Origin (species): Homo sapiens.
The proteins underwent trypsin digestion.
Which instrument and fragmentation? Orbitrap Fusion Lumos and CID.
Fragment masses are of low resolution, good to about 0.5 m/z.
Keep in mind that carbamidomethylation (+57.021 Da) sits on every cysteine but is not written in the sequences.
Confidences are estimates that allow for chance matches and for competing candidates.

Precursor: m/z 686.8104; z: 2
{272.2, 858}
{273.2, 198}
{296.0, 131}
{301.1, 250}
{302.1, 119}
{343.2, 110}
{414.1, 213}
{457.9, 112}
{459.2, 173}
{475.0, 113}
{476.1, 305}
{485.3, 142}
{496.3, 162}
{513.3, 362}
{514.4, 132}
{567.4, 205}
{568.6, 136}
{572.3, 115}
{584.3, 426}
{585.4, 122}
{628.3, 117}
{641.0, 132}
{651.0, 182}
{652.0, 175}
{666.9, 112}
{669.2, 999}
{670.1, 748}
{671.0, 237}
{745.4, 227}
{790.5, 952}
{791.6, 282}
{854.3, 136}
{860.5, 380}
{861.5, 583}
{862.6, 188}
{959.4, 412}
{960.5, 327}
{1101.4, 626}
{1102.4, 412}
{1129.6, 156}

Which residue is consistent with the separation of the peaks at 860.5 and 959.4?
Delta = 98.9; match: valine (V) (residue mass 99.1).

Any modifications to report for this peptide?
No reportable modification.

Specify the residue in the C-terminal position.
R, that is, arginine.

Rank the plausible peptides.
* NEGLVDGWDDPR	99%

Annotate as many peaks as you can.
y2 at 272.2, y6 at 745.4, y7 at 860.5, y8 at 959.4, y10 at 1129.6, b3 at 301.1, b4 at 414.1, b5 at 513.3, b6 at 628.3, b10 at 1101.4, b5-NH3 at 496.3, b8-NH3 at 854.3, a5 at 485.3, b5 M+1 at 514.4, b10 M+1 at 1102.4